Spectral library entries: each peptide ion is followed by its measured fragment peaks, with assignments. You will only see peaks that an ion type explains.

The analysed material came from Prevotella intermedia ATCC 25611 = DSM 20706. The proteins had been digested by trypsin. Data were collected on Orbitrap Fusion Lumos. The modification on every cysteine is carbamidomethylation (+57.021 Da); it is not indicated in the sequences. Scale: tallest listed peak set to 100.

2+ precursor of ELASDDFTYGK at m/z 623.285
86.096/42 "imm(L/I)"
102.055/8 "a1"
120.080/31 "imm(F)"
129.102/51 "y1-18"
130.086/19 "y1-17"
131.081/9 "internal AS-28"
136.075/37 "imm(Y)"
141.066/9 "internal AS-18"
147.113/38 "y1"
159.076/11 "internal AS"
186.124/19 "y2-18"
204.134/31 "y2"
215.139/100 "a2"
225.123/18 "b2-18"
243.134/26 "b2"
296.160/7 "b3-18"
318.093/12 "internal SDD"
367.198/33 "y3"
389.131/7 "internal ASDD"
468.245/28 "y4"
615.315/22 "y5"
730.340/23 "y6"
845.367/26 "y7"
932.398/43 "y8"
1003.437/48 "y9"
Match confidence: 0.99

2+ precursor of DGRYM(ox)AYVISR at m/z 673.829
112.087/2 "imm(R-17)"
136.076/3 "imm(Y)"
158.092/2 "y1-17"
175.119/8 "y1"
245.125/4 "y2-17"
262.152/2 "y2"
312.130/3 "b3-17"
329.157/3 "b3"
358.210/1 "y3-17"
375.236/2 "y3"
474.305/2 "y4"
584.318/25 "y10-64(2+)"
616.317/10 "y10(2+)"
637.369/3 "y5"
641.832/100 "parent-64(2+)"
664.826/3 "parent-18(2+)"
665.327/4 "parent-18(2+) 13C"
708.406/5 "y6"
791.442/5 "y7-64"
908.427/2 "b8-64"
954.506/4 "y8-64"
972.425/2 "b8"
1018.503/1 "y8"
1021.511/2 "b9-64"
1085.505/1 "b9"
1108.539/2 "b10-64"
Match confidence: 0.99